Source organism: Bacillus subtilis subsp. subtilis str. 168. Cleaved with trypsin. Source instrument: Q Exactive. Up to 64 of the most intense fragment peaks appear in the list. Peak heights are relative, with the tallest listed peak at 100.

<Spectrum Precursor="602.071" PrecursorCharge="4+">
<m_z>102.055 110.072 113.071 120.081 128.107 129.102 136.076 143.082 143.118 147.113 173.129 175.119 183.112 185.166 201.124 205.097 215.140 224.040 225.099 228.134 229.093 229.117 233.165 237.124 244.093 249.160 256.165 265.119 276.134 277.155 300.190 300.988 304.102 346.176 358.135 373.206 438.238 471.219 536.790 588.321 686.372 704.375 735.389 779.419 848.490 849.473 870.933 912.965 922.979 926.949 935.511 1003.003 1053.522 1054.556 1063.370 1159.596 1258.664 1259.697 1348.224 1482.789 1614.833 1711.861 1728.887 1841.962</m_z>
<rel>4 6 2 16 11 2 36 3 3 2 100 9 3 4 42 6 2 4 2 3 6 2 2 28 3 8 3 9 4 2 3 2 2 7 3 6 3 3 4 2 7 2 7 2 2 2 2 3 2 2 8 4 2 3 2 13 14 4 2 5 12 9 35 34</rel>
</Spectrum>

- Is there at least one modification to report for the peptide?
  Modifications to report: none.

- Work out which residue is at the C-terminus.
  Arginine, R.

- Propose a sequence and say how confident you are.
  SIVTYLNNEIVSHSIFHYIR, probability 0.99

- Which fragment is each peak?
  imm. E 102.055
imm. H 110.072
imm. F 120.081
imm. Y 136.076
a2 173.129
y1 175.119
b2-H2O 183.112
b2 201.124
internal SH 225.099
internal LN 228.134
internal NN 229.093
internal TY-CO 237.124
internal NE 244.093
internal YL-CO 249.160
internal TY 265.119
internal YL 277.155
b3 300.190
internal NNE 358.135
internal LNNE 471.219
y8(2+) 536.790
y4 588.321
y11(2+) 686.372
y5 735.389
y6 848.490
y15-NH3(2+) 912.965
y7 935.511
y16(2+) 1003.003
y17(2+) 1053.522
y8-H2O 1054.556
y9 1159.596
y10 1258.664
y12-H2O 1482.789
y13 1614.833
y14-NH3 1711.861
y14 1728.887
y15 1841.962

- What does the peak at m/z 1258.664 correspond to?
  You are looking at y10 at m/z 1258.664, which corresponds to the last 10 residues (VSHSIFHYIR), charge 1+.

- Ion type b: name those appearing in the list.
  b2 and b3.